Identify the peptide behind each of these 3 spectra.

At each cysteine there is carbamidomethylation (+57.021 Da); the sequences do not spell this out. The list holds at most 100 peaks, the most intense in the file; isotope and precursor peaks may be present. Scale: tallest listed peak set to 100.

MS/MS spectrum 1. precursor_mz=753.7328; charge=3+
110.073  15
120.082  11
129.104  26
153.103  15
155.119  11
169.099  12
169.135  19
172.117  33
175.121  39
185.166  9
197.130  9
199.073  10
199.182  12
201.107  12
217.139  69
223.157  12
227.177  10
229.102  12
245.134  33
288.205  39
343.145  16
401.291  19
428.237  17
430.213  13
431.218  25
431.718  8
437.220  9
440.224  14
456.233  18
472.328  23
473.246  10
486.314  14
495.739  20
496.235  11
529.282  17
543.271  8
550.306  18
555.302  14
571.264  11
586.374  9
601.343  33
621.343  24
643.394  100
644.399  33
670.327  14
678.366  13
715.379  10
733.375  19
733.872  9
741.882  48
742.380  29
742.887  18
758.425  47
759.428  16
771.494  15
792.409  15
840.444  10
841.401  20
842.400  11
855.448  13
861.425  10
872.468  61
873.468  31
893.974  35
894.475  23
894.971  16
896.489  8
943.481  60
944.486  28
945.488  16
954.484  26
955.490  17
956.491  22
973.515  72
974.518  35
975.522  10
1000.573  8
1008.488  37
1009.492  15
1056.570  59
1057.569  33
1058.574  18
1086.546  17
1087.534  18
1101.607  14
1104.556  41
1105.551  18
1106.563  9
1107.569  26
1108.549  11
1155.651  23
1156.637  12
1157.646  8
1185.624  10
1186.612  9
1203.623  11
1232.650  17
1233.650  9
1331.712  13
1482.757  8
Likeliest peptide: KMLLDPMGGIVMTNDGNAILR
Estimated probability: 0.99
Lower-ranked matches: none in contention
Monoisotopic mass: 2258.1585 Da
Order not fixed by the main ion series: K1-L4, P6-G9
Peak assignments: y1 +R at 175.121, y2 +L at 288.205, y3 +I at 401.291, y4 +A at 472.328, y5 +N at 586.374, y6 +G at 643.394, y7 +D at 758.425, y8 +N at 872.468, y9 +T at 973.515, y10 +M at 1104.556, y11 +V at 1203.623, b4 at 486.314, b5 +D at 601.343, b9 at 943.481, b10 +I at 1056.570, y8-NH3 at 855.448, y9-NH3 at 956.491, y10-H2O at 1086.546, y10-NH3 at 1087.534, y11-H2O at 1185.624, y11-NH3 at 1186.612, y13-H2O++ at 678.366, internal LL-CO at 199.182, internal PM-CO at 201.107, internal ML-CO at 217.139, internal LL at 227.177, internal PM at 229.102, internal ML at 245.134, internal PMGG at 343.145, internal PMGGI at 456.233, internal MLLD at 473.246, internal PMGGIV at 555.302, y6 M+1 at 644.399, y7 M+1 at 759.428, y8 M+1 at 873.468, b9 M+1 at 944.486, b9 M+2 at 945.488, y9 M+1 at 974.518, y9 M+2 at 975.522, b10 M+1 at 1057.569, b10 M+2 at 1058.574, y10 M+1 at 1105.551, y10 M+2 at 1106.563

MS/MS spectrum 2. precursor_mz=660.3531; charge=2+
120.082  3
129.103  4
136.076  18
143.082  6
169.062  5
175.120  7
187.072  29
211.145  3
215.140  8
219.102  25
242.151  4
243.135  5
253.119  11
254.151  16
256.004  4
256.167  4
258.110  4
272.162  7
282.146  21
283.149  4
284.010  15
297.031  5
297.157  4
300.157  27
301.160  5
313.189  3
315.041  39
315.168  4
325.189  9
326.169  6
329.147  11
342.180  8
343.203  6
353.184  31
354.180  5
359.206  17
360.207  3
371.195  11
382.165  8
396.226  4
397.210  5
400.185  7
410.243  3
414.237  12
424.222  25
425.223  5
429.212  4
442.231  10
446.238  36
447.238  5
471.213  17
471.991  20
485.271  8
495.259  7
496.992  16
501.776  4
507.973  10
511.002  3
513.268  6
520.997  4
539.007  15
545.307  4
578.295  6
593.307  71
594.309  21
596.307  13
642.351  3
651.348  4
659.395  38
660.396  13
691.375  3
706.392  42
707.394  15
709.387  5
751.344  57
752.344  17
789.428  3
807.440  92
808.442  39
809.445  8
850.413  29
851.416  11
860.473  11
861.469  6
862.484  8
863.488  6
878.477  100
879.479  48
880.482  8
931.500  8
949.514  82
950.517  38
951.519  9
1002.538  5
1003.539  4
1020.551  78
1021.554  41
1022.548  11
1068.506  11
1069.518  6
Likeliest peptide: EGIAAATIFSPSR
Estimated probability: 0.99
Lower-ranked matches: none in contention
Monoisotopic mass: 1318.6881 Da
Order not fixed by the main ion series: E1-G2, P11-S12
Peak assignments: y1 +R at 175.120, y3 +PS at 359.206, y4 +S at 446.238, y5 +F at 593.307, y6 +I at 706.392, y7 +T at 807.440, y8 +A at 878.477, y9 +A at 949.514, y10 +A at 1020.551, b2 +EG at 187.072, b3 +I at 300.157, b4 +A at 371.195, b5 +A at 442.231, b6 +A at 513.268, y3-NH3 at 342.180, y4-NH3 at 429.212, y7-H2O at 789.428, y8-H2O at 860.473, y9-H2O at 931.500, y10-H2O at 1002.538, y10-H2O++ at 501.776, b2-H2O at 169.062, b3-H2O at 282.146, b4-H2O at 353.184, b5-H2O at 424.222, b6-H2O at 495.259, b7-H2O at 596.307, b8-H2O at 709.387, a3 at 272.162, a5 at 414.237, a6 at 485.271, p-H2O++ at 651.348, internal AA at 143.082, internal TI at 215.140, internal GIA at 242.151, internal IAA at 256.167, internal GIAA at 313.189, internal AAAT at 315.168, immonium F at 120.082, b3-H2O M+1 at 283.149, b3 M+1 at 301.160, y3 M+1 at 360.207, b5-H2O M+1 at 425.223, y4 M+1 at 447.238, y5 M+1 at 594.309, y6 M+1 at 707.394, y7 M+1 at 808.442, y7 M+2 at 809.445, y8 M+1 at 879.479, y8 M+2 at 880.482, y9 M+1 at 950.517, y9 M+2 at 951.519, y10-H2O M+1 at 1003.539, y10 M+1 at 1021.554

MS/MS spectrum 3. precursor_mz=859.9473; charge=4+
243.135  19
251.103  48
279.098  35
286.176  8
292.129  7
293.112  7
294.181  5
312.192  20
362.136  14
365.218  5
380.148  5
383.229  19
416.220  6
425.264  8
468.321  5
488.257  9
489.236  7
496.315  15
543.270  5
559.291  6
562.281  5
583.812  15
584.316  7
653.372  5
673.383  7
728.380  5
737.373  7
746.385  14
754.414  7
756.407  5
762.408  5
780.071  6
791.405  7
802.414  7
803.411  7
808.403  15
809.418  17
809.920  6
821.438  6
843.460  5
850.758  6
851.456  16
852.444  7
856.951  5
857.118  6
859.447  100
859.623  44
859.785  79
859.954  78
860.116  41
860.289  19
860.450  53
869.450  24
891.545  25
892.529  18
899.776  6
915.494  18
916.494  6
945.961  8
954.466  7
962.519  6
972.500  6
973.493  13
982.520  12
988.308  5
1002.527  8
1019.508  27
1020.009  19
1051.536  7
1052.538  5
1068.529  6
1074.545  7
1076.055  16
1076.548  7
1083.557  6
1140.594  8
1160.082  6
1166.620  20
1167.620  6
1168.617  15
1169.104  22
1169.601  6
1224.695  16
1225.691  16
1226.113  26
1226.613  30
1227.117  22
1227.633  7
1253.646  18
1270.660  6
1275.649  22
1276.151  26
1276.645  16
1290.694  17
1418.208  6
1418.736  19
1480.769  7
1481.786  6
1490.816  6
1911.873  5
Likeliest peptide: DYLPLTALVDGQIFCLHGGLSPSIDTLDHIR
Estimated probability: 0.99
Lower-ranked matches: none in contention
Monoisotopic mass: 3435.7497 Da
Order not fixed by the main ion series: D1-Y2, L3-P4, T6-L8, G11-Q12, C15-L16, G18-L20, P22-S23, L27-D28, H29-R31
Peak assignments: y3 +HIR at 425.264, y5 +LD at 653.372, y6 +T at 754.414, y7 +D at 869.450, y8 +I at 982.520, y10 +PS at 1166.620, y10++ at 583.812, y11 +S at 1253.646, y14 +GGL at 1480.769, y15++ +H at 809.418, y17++ +CL at 945.961, y18++ +F at 1019.508, y19++ +I at 1076.055, y21++ +GQ at 1168.617, y22++ +D at 1226.113, y23++ +V at 1275.649, y23+++ at 850.758, y26++ +TAL at 1418.208, b2 +DY at 279.098, b4 +LP at 489.236, y9-H2O at 1051.536, y16-H2O++ at 856.951, y21-NH3++ at 1160.082, b7-H2O at 756.407, b10-H2O at 1083.557, b11-H2O at 1140.594, a2 at 251.103, internal LTA at 286.176, internal PLT-H2O at 294.181, internal PLT at 312.192, internal PLTA at 383.229, internal PLTAL at 496.315, y10++ M+1 at 584.316, y15++ M+1 at 809.920, y18++ M+1 at 1020.009, y9-H2O M+1 at 1052.538, y19++ M+1 at 1076.548, y10 M+1 at 1167.620, y22++ M+1 at 1226.613, y22++ M+2 at 1227.117, y23++ M+1 at 1276.151, y23++ M+2 at 1276.645

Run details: Sample species: Homo sapiens. The method of fragmentation was HCD.